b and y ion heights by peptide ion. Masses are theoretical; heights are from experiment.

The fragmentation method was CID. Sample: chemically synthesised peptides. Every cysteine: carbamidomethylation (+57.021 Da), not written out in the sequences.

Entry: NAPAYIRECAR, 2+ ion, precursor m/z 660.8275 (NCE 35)
246.156; 2 [y2]
283.140; 9 [b3]
346.169; 1 [y5++]
354.177; 1 [b4]
402.711; 3 [y6++]
406.187; 41 [y3]
484.243; 7 [y7++]
517.241; 16 [b5]
519.761; 2 [y8++]
535.229; 25 [y4]
538.253; 25 [b9++]
568.287; 100 [y9++]
573.772; 2 [b10++]
603.806; 21 [y10++]
630.325; 7 [b6]
691.330; 2 [y5]
786.426; 13 [b7]
804.414; 10 [y6]
915.468; 27 [b8]
967.478; 5 [y7]
1038.515; 2 [y8]
1075.499; 14 [b9]
1135.568; 8 [y9]
1146.536; 22 [b10]

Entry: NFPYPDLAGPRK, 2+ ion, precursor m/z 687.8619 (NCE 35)
262.119; 3 [b2]
359.171; 2 [b3]
427.248; 9 [y8++]
457.288; 3 [y4]
508.780; 2 [y9++]
528.325; 2 [y5]
557.306; 100 [y10++]
630.840; 5 [y11++]
641.409; 8 [y6]
734.314; 1 [b6]
853.489; 26 [y8]
1016.552; 3 [y9]
1113.605; 28 [y10]

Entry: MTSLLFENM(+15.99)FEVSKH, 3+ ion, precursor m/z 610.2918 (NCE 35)
233.095; 5 [b2]
284.172; 1 [y2]
433.212; 1 [b4]
470.272; 1 [y4]
504.234; 3 [y8++]
546.296; 3 [b5]
568.756; 7 [y9++]
599.315; 6 [y5]
642.290; 34 [y10++]
698.832; 34 [y11++]
746.383; 1 [y6]
755.374; 11 [y12++]
798.890; 100 [y13++]
822.407; 1 [b7]
837.399; 2 [b14++]
849.414; 43 [y14++]